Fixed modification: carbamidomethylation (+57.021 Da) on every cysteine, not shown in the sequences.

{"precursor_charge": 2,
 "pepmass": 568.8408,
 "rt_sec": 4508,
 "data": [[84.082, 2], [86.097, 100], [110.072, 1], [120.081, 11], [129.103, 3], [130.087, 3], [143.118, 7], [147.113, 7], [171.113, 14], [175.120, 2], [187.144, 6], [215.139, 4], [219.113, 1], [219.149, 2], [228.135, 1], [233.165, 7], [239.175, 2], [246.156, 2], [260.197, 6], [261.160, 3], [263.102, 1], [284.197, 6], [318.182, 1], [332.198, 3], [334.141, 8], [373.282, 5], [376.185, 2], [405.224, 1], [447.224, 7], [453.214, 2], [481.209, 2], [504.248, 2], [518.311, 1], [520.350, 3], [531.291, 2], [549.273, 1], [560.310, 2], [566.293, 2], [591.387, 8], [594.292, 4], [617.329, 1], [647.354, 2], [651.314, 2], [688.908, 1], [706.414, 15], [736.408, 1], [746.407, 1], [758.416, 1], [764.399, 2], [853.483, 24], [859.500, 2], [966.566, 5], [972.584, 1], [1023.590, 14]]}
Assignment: LGLFDAFLIK 99%
Modifications: none; Theoretical neutral mass: 1135.6641 Da; Share of listed intensity explained: 85%; Cleavages seen: 9 of 9; Protein: Probable nicotinate-nucleotide pyrophosphorylase [carboxylating] (nadC, A0A6L9JKP5); Taxon: Photorhabdus laumondii; Residues the ladder does not order: none
Matched peaks: 84.082 imm(K-17), 86.097 imm(L/I), 120.081 imm(F), 129.103 y1-18, 130.087 y1-17, 143.118 a2, 147.113 y1, 171.113 b2, 219.113 internal-AF, 233.165 internal-LF-28, 260.197 y2, 261.160 internal-LF, 263.102 internal-FD, 284.197 b3, 318.182 internal-GLF, 332.198 internal-AFL, 334.141 internal-FDA, 373.282 y3, 376.185 internal-LFD, 447.224 internal-LFDA, 481.209 internal-FDAF, 520.350 y4, 591.387 y5, 617.329 b6, 706.414 y6, 736.408 a7, 764.399 b7, 853.483 y7, 966.566 y8, 1023.590 y9

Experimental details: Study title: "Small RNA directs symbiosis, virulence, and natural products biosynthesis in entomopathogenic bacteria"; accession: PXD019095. The material is from Photorhabdus laumondii. The sample was digested using trypsin. Source instrument: Q Exactive.